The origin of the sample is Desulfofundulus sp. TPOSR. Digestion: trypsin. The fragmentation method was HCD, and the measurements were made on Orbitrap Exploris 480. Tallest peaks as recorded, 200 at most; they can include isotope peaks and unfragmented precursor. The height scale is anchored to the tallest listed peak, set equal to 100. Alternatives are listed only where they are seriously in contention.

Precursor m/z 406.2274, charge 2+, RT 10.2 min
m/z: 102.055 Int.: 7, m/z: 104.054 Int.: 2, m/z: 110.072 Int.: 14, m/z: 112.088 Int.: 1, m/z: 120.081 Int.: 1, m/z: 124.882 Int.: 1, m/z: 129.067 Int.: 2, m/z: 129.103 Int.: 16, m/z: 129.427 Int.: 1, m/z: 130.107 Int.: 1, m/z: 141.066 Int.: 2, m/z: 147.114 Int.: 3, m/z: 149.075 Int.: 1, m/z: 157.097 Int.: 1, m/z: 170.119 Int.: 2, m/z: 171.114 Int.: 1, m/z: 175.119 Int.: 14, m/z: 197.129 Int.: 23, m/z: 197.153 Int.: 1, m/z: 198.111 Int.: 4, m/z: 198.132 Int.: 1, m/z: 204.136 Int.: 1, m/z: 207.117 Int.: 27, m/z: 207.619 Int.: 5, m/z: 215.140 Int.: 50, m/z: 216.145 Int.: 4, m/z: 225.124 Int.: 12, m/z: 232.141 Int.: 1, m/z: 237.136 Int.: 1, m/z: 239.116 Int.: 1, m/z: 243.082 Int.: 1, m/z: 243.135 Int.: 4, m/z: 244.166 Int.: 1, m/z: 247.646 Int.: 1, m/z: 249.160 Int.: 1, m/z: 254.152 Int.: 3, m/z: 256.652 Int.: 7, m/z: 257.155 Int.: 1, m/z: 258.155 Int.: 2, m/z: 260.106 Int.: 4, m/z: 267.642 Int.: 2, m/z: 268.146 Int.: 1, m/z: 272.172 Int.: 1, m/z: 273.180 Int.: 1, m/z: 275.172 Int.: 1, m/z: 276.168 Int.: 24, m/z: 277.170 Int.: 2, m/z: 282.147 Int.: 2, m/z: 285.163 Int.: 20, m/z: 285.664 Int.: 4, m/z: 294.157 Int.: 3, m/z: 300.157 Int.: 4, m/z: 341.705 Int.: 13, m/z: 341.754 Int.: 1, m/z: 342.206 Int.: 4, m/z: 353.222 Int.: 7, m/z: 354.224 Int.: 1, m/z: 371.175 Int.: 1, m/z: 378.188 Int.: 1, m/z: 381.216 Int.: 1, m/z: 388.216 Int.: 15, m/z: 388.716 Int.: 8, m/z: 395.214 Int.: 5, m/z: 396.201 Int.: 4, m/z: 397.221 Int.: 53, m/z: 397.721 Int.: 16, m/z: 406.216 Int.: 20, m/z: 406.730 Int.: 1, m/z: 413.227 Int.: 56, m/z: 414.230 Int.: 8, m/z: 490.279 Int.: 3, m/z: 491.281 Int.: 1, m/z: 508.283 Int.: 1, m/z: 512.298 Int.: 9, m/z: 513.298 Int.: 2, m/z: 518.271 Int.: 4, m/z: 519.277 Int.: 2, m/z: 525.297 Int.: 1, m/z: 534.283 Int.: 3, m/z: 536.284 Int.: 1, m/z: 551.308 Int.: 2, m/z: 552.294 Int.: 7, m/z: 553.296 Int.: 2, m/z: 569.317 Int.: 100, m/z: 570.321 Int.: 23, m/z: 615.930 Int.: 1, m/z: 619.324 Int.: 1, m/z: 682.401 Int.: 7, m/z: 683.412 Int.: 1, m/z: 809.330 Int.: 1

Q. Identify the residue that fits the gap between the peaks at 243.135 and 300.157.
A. Peak-to-peak difference 57.022; matches glycine (G), residue mass 57.021.

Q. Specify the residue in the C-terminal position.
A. Arginine, written R.

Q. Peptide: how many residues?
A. It contains 7 residues.

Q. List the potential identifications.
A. ELGVHTR, probability 99%

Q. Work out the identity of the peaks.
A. a1 102.055, immonium H 110.072, immonium R-17 112.088, internal-GV-28 129.103, internal-GV-28 iso1 130.107, internal-GV 157.097, internal-LG 171.114, y1 175.119, a2 215.140, a2 iso1 216.145, b2-18 225.124, internal-VH 237.136, internal-HT 239.116, b2 243.135, y4-18^2 247.646, y4^2 256.652, y4^2 iso1 257.155, y2-18 258.155, y2 276.168, y2 iso1 277.170, b3-18 282.147, y5^2 285.163, y5^2 iso1 285.664, internal-GVH 294.157, b3 300.157, y6^2 341.705, y6^2 iso1 342.206, b4-18 381.216, y3-18 395.214, y3-17 396.201, precursor-18^2 397.221, precursor-18^2 iso1 397.721, y3 413.227, y3 iso1 414.230, y4 512.298, y4 iso1 513.298, b5-18 518.271, b5-18 iso1 519.277, b5 536.284, y5-18 551.308, y5-17 552.294, y5-17 iso1 553.296, y5 569.317, y5 iso1 570.321, b6-18 619.324, y6 682.401

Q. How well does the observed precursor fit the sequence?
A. A theoretical m/z of 406.2247 puts the error at +6.7 ppm.

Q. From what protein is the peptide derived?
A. Pyrroline-5-carboxylate reductase (proC, A0A1M6CFV4, Desulfofundulus thermosubterraneus), residues 50 to 56.

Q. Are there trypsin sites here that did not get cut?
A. Missed cleavages: none.